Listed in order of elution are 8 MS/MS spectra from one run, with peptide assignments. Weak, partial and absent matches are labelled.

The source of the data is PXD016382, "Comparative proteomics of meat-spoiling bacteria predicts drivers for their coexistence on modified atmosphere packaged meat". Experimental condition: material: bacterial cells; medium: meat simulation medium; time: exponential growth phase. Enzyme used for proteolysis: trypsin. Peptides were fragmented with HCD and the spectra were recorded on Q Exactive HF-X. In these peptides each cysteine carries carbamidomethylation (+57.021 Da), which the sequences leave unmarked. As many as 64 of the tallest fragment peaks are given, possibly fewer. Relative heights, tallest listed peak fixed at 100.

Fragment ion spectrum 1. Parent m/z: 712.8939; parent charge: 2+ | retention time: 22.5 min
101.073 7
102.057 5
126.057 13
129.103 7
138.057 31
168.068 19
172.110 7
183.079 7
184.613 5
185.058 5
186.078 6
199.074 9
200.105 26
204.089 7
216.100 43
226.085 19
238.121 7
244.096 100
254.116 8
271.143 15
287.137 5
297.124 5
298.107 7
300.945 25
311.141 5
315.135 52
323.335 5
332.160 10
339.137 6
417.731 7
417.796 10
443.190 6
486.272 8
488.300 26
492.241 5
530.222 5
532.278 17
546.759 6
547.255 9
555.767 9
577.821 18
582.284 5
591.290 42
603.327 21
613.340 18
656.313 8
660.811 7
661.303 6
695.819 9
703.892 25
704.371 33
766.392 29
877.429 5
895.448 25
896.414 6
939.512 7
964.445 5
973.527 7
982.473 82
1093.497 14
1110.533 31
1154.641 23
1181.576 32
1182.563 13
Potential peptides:
1. QAAPTTNRVPNQK [90%]
Mods: none
Observed mass: 1423.773 Da
Ions assigned:
101.073 7 a1
102.057 5 n/a
126.057 13 n/a
129.103 7 y1-18
138.057 31 n/a
168.068 19 n/a
172.110 7 a2
183.079 7 b2-17
184.613 5 n/a
185.058 5 n/a
186.078 6 n/a
199.074 9 n/a
200.105 26 b2
204.089 7 n/a
216.100 43 n/a
226.085 19 n/a
238.121 7 n/a
244.096 100 n/a
254.116 8 b3-17
271.143 15 b3
287.137 5 n/a
297.124 5 n/a
298.107 7 n/a
300.945 25 n/a
311.141 5 n/a
315.135 52 n/a
323.335 5 n/a
332.160 10 n/a
339.137 6 n/a
417.731 7 n/a
417.796 10 n/a
443.190 6 n/a
486.272 8 y4
488.300 26 n/a
492.241 5 n/a
530.222 5 n/a
532.278 17 n/a
546.759 6 n/a
547.255 9 n/a
555.767 9 n/a
577.821 18 y10^2+
582.284 5 n/a
591.290 42 n/a
603.327 21 n/a
613.340 18 y11^2+
656.313 8 n/a
660.811 7 n/a
661.303 6 n/a
695.819 9 n/a
703.892 25 parent-18^2+
704.371 33 n/a
766.392 29 n/a
877.429 5 n/a
895.448 25 n/a
896.414 6 n/a
939.512 7 b9
964.445 5 n/a
973.527 7 n/a
982.473 82 n/a
1093.497 14 n/a
1110.533 31 n/a
1154.641 23 y10
1181.576 32 n/a
1182.563 13 n/a
Probably mixed in: NEAQSEYDANRK (2+, m/z 712.83): b2 244.096, b3 315.135, b4 443.190, y4 488.300, y5 603.327, y6 766.392, y8 982.473, y9 1110.533

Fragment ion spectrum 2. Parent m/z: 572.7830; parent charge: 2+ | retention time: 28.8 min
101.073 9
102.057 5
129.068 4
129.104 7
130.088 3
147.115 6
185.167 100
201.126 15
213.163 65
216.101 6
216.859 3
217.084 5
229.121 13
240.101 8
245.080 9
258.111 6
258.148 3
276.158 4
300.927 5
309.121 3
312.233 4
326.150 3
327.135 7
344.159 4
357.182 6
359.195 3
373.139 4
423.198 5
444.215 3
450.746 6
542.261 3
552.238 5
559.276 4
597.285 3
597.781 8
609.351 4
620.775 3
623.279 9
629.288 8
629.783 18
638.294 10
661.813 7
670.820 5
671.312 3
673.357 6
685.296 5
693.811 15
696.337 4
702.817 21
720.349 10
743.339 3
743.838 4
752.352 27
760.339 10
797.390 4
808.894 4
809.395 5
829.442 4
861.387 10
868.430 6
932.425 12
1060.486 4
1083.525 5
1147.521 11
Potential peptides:
1. DEAGVTHM(+15.99)LR [90%]
Mods: oxidation on M8
Observed mass: 1143.551 Da
Ions assigned:
101.073 9 n/a
102.057 5 imm(E)
129.068 4 n/a
129.104 7 n/a
130.088 3 n/a
147.115 6 n/a
185.167 100 n/a
201.126 15 n/a
213.163 65 n/a
216.101 6 n/a
216.859 3 n/a
217.084 5 a2
229.121 13 n/a
240.101 8 n/a
245.080 9 b2
258.111 6 n/a
258.148 3 n/a
276.158 4 n/a
300.927 5 n/a
309.121 3 n/a
312.233 4 n/a
326.150 3 n/a
327.135 7 n/a
344.159 4 n/a
357.182 6 n/a
359.195 3 n/a
373.139 4 b4
423.198 5 n/a
444.215 3 n/a
450.746 6 y8^2+
542.261 3 n/a
552.238 5 n/a
559.276 4 n/a
597.285 3 n/a
597.781 8 n/a
609.351 4 y5-64
620.775 3 n/a
623.279 9 n/a
629.288 8 n/a
629.783 18 n/a
638.294 10 n/a
661.813 7 n/a
670.820 5 n/a
671.312 3 n/a
673.357 6 y5
685.296 5 n/a
693.811 15 n/a
696.337 4 n/a
702.817 21 n/a
720.349 10 n/a
743.339 3 n/a
743.838 4 n/a
752.352 27 n/a
760.339 10 n/a
797.390 4 n/a
808.894 4 n/a
809.395 5 n/a
829.442 4 y7
861.387 10 n/a
868.430 6 n/a
932.425 12 n/a
1060.486 4 n/a
1083.525 5 n/a
1147.521 11 n/a
Probably mixed in: VLVEQSQATHAEM(+15.99)EK (3+, m/z 572.62): y1 147.115, b2 213.163, y2 276.158, b3 312.233, y3 423.198, y4 552.238, y5 623.279, y6 760.339, y7 861.387, y8 932.425, y9 1060.486, y10 1147.521

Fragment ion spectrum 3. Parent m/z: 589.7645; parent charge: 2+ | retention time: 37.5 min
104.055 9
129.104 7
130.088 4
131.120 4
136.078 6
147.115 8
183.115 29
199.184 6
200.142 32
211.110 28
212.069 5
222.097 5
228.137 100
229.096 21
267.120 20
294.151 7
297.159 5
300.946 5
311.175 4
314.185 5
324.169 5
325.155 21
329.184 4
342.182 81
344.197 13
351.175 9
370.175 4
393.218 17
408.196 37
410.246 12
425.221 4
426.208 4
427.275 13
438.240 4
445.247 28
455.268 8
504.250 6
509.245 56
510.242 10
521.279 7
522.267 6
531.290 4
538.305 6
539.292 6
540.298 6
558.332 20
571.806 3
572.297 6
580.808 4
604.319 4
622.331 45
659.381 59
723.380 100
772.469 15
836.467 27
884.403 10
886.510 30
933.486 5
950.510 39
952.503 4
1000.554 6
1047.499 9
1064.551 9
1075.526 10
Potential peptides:
1. MYDSGDYSIK [60%]
Observed mass: 1177.514 Da
Ions assigned:
104.055 9 imm(M)
129.104 7 n/a
130.088 4 y1-17
131.120 4 n/a
136.078 6 imm(Y)
147.115 8 y1
183.115 29 n/a
199.184 6 n/a
200.142 32 n/a
211.110 28 n/a
212.069 5 n/a
222.097 5 n/a
228.137 100 n/a
229.096 21 n/a
267.120 20 a2
294.151 7 n/a
297.159 5 n/a
300.946 5 n/a
311.175 4 n/a
314.185 5 n/a
324.169 5 n/a
325.155 21 n/a
329.184 4 n/a
342.182 81 n/a
344.197 13 n/a
351.175 9 n/a
370.175 4 n/a
393.218 17 n/a
408.196 37 n/a
410.246 12 n/a
425.221 4 n/a
426.208 4 n/a
427.275 13 n/a
438.240 4 n/a
445.247 28 n/a
455.268 8 n/a
504.250 6 n/a
509.245 56 n/a
510.242 10 n/a
521.279 7 n/a
522.267 6 n/a
531.290 4 n/a
538.305 6 n/a
539.292 6 n/a
540.298 6 n/a
558.332 20 n/a
571.806 3 n/a
572.297 6 n/a
580.808 4 n/a
604.319 4 n/a
622.331 45 n/a
659.381 59 n/a
723.380 100 n/a
772.469 15 n/a
836.467 27 n/a
884.403 10 y8
886.510 30 n/a
933.486 5 n/a
950.510 39 n/a
952.503 4 n/a
1000.554 6 n/a
1047.499 9 n/a
1064.551 9 n/a
1075.526 10 n/a

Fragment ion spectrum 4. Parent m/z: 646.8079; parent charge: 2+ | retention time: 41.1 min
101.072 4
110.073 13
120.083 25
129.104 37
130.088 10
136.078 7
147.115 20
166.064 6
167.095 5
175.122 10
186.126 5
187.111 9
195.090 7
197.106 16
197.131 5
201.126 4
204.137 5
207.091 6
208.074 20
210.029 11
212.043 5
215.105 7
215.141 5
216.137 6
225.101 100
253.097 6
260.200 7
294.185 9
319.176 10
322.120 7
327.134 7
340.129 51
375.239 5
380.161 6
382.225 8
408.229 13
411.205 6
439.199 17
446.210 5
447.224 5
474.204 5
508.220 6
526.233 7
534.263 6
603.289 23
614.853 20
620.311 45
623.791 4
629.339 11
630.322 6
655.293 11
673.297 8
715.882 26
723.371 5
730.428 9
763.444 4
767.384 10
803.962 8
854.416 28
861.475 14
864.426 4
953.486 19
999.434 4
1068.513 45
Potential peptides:
1. SHDVSFPDNFK [99%]
Mods: none
Observed mass: 1291.601 Da
Ions assigned:
101.072 4 n/a
110.073 13 imm(H)
120.083 25 imm(F)
129.104 37 y1-18
130.088 10 y1-17
136.078 7 n/a
147.115 20 y1
166.064 6 n/a
167.095 5 n/a
175.122 10 n/a
186.126 5 n/a
187.111 9 internal VS
195.090 7 n/a
197.106 16 a2
197.131 5 n/a
201.126 4 n/a
204.137 5 n/a
207.091 6 b2-18
208.074 20 n/a
210.029 11 n/a
212.043 5 n/a
215.105 7 internal DV
215.141 5 n/a
216.137 6 n/a
225.101 100 b2
253.097 6 internal HD
260.200 7 n/a
294.185 9 y2
319.176 10 n/a
322.120 7 b3-18
327.134 7 internal PDN
340.129 51 b3
375.239 5 n/a
380.161 6 n/a
382.225 8 n/a
408.229 13 y3
411.205 6 a4
439.199 17 b4
446.210 5 n/a
447.224 5 n/a
474.204 5 internal FPDN
508.220 6 b5-18
526.233 7 b5
534.263 6 n/a
603.289 23 y10^2+
614.853 20 n/a
620.311 45 y5
623.791 4 n/a
629.339 11 n/a
630.322 6 n/a
655.293 11 b6-18
673.297 8 b6
715.882 26 n/a
723.371 5 n/a
730.428 9 n/a
763.444 4 n/a
767.384 10 y6
803.962 8 n/a
854.416 28 y7
861.475 14 n/a
864.426 4 n/a
953.486 19 y8
999.434 4 b9
1068.513 45 y9

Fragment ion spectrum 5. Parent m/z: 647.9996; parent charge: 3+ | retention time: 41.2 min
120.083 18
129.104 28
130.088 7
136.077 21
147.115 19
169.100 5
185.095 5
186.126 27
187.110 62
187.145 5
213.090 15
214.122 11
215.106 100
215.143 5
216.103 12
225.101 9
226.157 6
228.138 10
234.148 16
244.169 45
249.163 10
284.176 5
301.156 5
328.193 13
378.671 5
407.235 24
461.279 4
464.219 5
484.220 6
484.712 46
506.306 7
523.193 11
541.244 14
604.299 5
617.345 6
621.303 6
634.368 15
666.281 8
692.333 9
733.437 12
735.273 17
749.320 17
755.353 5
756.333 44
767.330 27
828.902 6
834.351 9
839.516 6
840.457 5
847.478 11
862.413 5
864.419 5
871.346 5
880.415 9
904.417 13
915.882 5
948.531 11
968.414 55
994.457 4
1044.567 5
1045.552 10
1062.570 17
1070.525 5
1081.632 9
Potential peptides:
1. DGKYSDTINTNVQVYPK [99%]
Mods: none
Observed mass: 1940.977 Da
Ions assigned:
120.083 18 n/a
129.104 28 y1-18
130.088 7 y1-17
136.077 21 imm(Y)
147.115 19 y1
169.100 5 n/a
185.095 5 n/a
186.126 27 n/a
187.110 62 n/a
187.145 5 n/a
213.090 15 n/a
214.122 11 n/a
215.106 100 n/a
215.143 5 n/a
216.103 12 n/a
225.101 9 n/a
226.157 6 y2-18
228.138 10 n/a
234.148 16 n/a
244.169 45 y2
249.163 10 n/a
284.176 5 n/a
301.156 5 b3
328.193 13 n/a
378.671 5 n/a
407.235 24 y3
461.279 4 n/a
464.219 5 b4
484.220 6 n/a
484.712 46 n/a
506.306 7 y4
523.193 11 n/a
541.244 14 n/a
604.299 5 n/a
617.345 6 y5-17
621.303 6 n/a
634.368 15 y5
666.281 8 b6
692.333 9 n/a
733.437 12 y6
735.273 17 n/a
749.320 17 b7-18
755.353 5 n/a
756.333 44 n/a
767.330 27 b7
828.902 6 n/a
834.351 9 n/a
839.516 6 n/a
840.457 5 n/a
847.478 11 y7
862.413 5 b8-18
864.419 5 n/a
871.346 5 n/a
880.415 9 b8
904.417 13 n/a
915.882 5 n/a
948.531 11 y8
968.414 55 n/a
994.457 4 b9
1044.567 5 y9-18
1045.552 10 y9-17
1062.570 17 y9
1070.525 5 n/a
1081.632 9 n/a

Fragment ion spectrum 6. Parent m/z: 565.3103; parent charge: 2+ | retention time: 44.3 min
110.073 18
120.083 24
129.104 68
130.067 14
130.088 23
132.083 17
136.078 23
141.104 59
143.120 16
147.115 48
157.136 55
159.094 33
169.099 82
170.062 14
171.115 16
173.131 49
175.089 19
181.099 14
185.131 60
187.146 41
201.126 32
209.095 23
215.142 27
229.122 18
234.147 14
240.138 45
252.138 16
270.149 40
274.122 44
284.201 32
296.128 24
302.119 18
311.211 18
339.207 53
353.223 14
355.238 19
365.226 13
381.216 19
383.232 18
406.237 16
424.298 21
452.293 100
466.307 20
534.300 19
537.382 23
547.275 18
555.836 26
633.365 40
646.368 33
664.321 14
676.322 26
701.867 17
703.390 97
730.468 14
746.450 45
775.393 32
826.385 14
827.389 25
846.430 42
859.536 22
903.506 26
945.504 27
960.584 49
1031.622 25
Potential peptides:
1. EPSLGPTMGIK [90%]
Mods: none
Observed mass: 1128.606 Da
Ions assigned:
110.073 18 n/a
120.083 24 n/a
129.104 68 n/a
130.067 14 n/a
130.088 23 y1-17
132.083 17 n/a
136.078 23 n/a
141.104 59 n/a
143.120 16 n/a
147.115 48 y1
157.136 55 n/a
159.094 33 n/a
169.099 82 n/a
170.062 14 n/a
171.115 16 n/a
173.131 49 n/a
175.089 19 n/a
181.099 14 n/a
185.131 60 n/a
187.146 41 n/a
201.126 32 n/a
209.095 23 b2-18
215.142 27 n/a
229.122 18 n/a
234.147 14 n/a
240.138 45 n/a
252.138 16 n/a
270.149 40 n/a
274.122 44 n/a
284.201 32 n/a
296.128 24 b3-18
302.119 18 n/a
311.211 18 n/a
339.207 53 n/a
353.223 14 n/a
355.238 19 n/a
365.226 13 n/a
381.216 19 n/a
383.232 18 n/a
406.237 16 n/a
424.298 21 n/a
452.293 100 n/a
466.307 20 n/a
534.300 19 n/a
537.382 23 n/a
547.275 18 n/a
555.836 26 n/a
633.365 40 n/a
646.368 33 y6
664.321 14 b7-18
676.322 26 n/a
701.867 17 n/a
703.390 97 y7
730.468 14 n/a
746.450 45 n/a
775.393 32 n/a
826.385 14 n/a
827.389 25 n/a
846.430 42 n/a
859.536 22 n/a
903.506 26 y9
945.504 27 n/a
960.584 49 n/a
1031.622 25 n/a

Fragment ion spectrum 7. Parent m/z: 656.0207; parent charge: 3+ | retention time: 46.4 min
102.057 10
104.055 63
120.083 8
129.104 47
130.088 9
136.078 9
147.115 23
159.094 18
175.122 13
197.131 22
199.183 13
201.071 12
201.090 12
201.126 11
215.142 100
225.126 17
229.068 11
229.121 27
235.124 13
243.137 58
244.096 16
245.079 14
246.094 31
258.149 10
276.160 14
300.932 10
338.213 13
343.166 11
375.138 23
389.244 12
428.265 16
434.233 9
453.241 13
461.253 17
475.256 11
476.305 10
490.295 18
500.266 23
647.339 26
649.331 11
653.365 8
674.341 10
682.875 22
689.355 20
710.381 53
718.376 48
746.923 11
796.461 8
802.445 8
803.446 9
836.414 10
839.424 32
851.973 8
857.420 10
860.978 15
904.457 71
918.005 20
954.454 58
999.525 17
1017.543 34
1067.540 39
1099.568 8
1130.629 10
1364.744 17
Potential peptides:
1. MNEVKPHLLWANQVMR [99%]
Mods: none
Observed mass: 1965.040 Da
Ions assigned:
102.057 10 imm(E)
104.055 63 imm(M)
120.083 8 n/a
129.104 47 n/a
130.088 9 n/a
136.078 9 n/a
147.115 23 n/a
159.094 18 imm(W)
175.122 13 y1
197.131 22 n/a
199.183 13 n/a
201.071 12 n/a
201.090 12 n/a
201.126 11 n/a
215.142 100 n/a
225.126 17 n/a
229.068 11 b2-17
229.121 27 n/a
235.124 13 n/a
243.137 58 n/a
244.096 16 n/a
245.079 14 n/a
246.094 31 b2
258.149 10 n/a
276.160 14 n/a
300.932 10 n/a
338.213 13 n/a
343.166 11 internal NEV
375.138 23 b3
389.244 12 n/a
428.265 16 n/a
434.233 9 n/a
453.241 13 n/a
461.253 17 n/a
475.256 11 b8^2+
476.305 10 internal KPHL
490.295 18 n/a
500.266 23 n/a
647.339 26 y5
649.331 11 n/a
653.365 8 n/a
674.341 10 n/a
682.875 22 y11^2+
689.355 20 n/a
710.381 53 n/a
718.376 48 y6
746.923 11 y12^2+
796.461 8 y13^2+
802.445 8 n/a
803.446 9 n/a
836.414 10 b7
839.424 32 n/a
851.973 8 y14-18^2+
857.420 10 n/a
860.978 15 y14^2+
904.457 71 y7
918.005 20 y15^2+
954.454 58 n/a
999.525 17 n/a
1017.543 34 y8
1067.540 39 n/a
1099.568 8 n/a
1130.629 10 y9
1364.744 17 y11

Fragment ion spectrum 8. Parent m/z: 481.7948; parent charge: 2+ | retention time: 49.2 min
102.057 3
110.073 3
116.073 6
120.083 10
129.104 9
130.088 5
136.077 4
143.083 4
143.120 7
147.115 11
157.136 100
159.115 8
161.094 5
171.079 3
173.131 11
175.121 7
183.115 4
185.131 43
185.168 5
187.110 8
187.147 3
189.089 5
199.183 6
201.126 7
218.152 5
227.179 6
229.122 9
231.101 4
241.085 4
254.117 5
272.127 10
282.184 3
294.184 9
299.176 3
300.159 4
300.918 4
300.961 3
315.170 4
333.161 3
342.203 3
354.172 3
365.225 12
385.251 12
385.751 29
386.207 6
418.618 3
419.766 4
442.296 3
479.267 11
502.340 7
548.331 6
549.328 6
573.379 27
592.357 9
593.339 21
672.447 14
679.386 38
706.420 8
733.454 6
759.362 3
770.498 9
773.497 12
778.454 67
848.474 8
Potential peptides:
1. AIVSINAFK [99%]
Mods: none
Observed mass: 961.575 Da
Ions assigned:
102.057 3 n/a
110.073 3 n/a
116.073 6 n/a
120.083 10 imm(F)
129.104 9 y1-18
130.088 5 y1-17
136.077 4 n/a
143.083 4 n/a
143.120 7 n/a
147.115 11 y1
157.136 100 a2
159.115 8 internal VS-28
161.094 5 n/a
171.079 3 n/a
173.131 11 internal SI-28
175.121 7 n/a
183.115 4 internal SI-18
185.131 43 b2
185.168 5 n/a
187.110 8 internal VS
187.147 3 n/a
189.089 5 n/a
199.183 6 n/a
201.126 7 internal SI
218.152 5 n/a
227.179 6 n/a
229.122 9 n/a
231.101 4 n/a
241.085 4 n/a
254.117 5 n/a
272.127 10 n/a
282.184 3 n/a
294.184 9 y2
299.176 3 internal INA
300.159 4 n/a
300.918 4 n/a
300.961 3 n/a
315.170 4 internal SIN
333.161 3 internal NAF
342.203 3 n/a
354.172 3 n/a
365.225 12 y3
385.251 12 n/a
385.751 29 n/a
386.207 6 internal SINA
418.618 3 n/a
419.766 4 n/a
442.296 3 n/a
479.267 11 y4
502.340 7 n/a
548.331 6 n/a
549.328 6 n/a
573.379 27 n/a
592.357 9 y5
593.339 21 n/a
672.447 14 n/a
679.386 38 y6
706.420 8 n/a
733.454 6 n/a
759.362 3 n/a
770.498 9 n/a
773.497 12 n/a
778.454 67 y7
848.474 8 n/a